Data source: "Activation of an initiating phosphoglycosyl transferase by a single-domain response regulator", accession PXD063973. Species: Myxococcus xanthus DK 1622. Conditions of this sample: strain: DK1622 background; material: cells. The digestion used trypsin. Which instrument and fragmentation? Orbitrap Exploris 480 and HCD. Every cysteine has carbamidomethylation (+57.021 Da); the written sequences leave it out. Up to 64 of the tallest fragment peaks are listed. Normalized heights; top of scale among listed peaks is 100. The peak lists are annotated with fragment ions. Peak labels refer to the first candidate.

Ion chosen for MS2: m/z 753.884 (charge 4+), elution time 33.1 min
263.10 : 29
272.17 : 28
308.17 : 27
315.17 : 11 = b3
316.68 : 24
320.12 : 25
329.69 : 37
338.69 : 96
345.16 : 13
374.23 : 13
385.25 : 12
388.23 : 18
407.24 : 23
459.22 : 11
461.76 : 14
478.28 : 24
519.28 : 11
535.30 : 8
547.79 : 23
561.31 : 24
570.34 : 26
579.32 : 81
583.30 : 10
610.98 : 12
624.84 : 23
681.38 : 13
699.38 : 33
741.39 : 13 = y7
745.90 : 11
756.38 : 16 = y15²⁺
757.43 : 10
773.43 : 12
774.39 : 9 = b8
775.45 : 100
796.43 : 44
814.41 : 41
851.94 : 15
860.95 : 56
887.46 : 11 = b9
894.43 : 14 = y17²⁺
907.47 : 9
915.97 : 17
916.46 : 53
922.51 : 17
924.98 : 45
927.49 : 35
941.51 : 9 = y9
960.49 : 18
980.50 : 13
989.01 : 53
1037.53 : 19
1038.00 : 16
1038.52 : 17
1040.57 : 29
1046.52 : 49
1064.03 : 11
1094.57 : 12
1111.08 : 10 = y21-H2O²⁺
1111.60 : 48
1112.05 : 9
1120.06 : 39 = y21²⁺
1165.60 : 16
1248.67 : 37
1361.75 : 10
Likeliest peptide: SNLVGM(ox)GVLPLQFEAGQDAQSLGLTGHEK (prob. 90%)
Theoretical neutral mass: 3011.5022 Da
From protein: Aconitate hydratase (acnA, Q1DCK3)
Observed mass: 3011.507 Da
Residues whose order the peaks leave open: S1-L3, V4-V8, P10-Q12, F13-E14, A15-Q20, S21-L22, G23-K29